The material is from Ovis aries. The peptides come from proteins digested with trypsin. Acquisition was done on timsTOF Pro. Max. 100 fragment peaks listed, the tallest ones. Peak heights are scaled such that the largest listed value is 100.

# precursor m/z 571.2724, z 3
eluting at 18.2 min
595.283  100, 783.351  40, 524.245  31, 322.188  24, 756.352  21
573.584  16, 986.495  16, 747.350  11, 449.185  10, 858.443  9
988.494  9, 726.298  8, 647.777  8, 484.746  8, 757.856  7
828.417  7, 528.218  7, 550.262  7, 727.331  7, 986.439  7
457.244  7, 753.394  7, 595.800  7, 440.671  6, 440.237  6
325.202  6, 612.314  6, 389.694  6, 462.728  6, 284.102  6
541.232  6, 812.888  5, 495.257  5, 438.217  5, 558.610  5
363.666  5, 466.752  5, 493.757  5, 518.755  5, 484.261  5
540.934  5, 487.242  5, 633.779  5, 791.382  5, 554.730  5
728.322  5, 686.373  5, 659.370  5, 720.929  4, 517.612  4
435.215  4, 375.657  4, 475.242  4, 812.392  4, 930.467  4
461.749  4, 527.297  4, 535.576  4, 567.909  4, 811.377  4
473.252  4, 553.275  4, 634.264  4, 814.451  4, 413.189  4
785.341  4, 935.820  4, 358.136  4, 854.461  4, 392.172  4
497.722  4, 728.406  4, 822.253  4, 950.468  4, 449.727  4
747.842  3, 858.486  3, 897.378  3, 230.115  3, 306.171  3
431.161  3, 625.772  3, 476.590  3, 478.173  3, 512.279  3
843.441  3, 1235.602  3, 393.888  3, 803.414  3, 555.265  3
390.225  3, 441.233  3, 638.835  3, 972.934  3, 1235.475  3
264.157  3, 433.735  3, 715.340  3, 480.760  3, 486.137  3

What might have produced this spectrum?
SLERPTSSAGMASDFR
Posterior probability: 99%

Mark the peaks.
322.188: y2 | 363.666: y6++ | 392.172: y7++ | 484.746: b10-H2O++ | 493.757: b10++ | 524.245: y4 | 550.262: b11-H2O++ | 595.283: y5 | 747.350: y14-H2O++ | 747.842: y14-NH3++ | 753.394: b7-H2O | 756.352: y14++ | 783.351: y7 | 812.888: y15++ | 858.443: b8 | 986.495: b10

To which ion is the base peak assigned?
What appears at m/z 595.283 is y5, namely the last 5 residues (ASDFR), charge 1+.